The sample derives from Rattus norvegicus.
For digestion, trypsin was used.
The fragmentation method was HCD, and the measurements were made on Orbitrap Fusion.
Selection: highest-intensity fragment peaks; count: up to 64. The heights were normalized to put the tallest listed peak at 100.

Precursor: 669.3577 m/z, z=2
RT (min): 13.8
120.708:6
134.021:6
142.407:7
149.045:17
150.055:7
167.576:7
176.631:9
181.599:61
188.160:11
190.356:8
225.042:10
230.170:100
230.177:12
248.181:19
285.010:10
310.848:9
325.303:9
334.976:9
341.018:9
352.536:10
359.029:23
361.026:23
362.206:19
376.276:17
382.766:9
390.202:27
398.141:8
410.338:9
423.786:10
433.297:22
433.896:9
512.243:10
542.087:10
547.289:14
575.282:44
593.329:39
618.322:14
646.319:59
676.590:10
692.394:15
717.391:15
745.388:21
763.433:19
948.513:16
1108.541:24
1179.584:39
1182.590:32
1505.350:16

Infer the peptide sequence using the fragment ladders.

The precursor at m/z 669.3577 with charge 2+ has a neutral mass of 1336.701 Da.

y series (read from the C-terminus; start 19.018, water plus a proton):
y1 376.276: +357.258 = K(+229.16)
y2 433.297: +57.021 = G
y3 593.329: +160.032 = C(+57.02)
y4 692.394: +99.065 = V
y5 763.433: +71.039 = A
y7 948.513: +185.080 = a mass that would fit A + N, or G + Q
What is left from the last y ion to MH+: 389.20 = C(+57.02) with the terminal +229.16

b series read N-terminus first; origin at a proton (1.007):
b1 390.202: +389.195 = C(+57.02) with the terminal +229.16
b3 575.282: +185.080 = a mass that would fit A + N, or G + Q
b4 646.319: +71.037 = A
b5 745.388: +99.069 = V
What is left from the last b ion to MH+ less water: 574.31 = a stretch of undetermined residues

The steps fix [+229.1629]-C[+57.0215]{185.080}AVC[+57.0215]GK[+229.1629], where a mass stands for residues that they leave open.

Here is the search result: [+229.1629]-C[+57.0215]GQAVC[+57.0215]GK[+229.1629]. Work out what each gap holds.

The gap of 185.080 is GQ, calculated 185.080.
The whole peptide comes to 1336.700 Da, against 1336.701 measured.

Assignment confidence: near certain
Fragment assignments: {"intact tag": 230.170, "a1": 362.206, "y1": 376.276, "b1": 390.202, "y2": 433.297, "a3": 547.289, "b3": 575.282, "y3": 593.329, "a4": 618.322, "b4": 646.319, "y4": 692.394, "a5": 717.391, "b5": 745.388, "y5": 763.433, "y7": 948.513}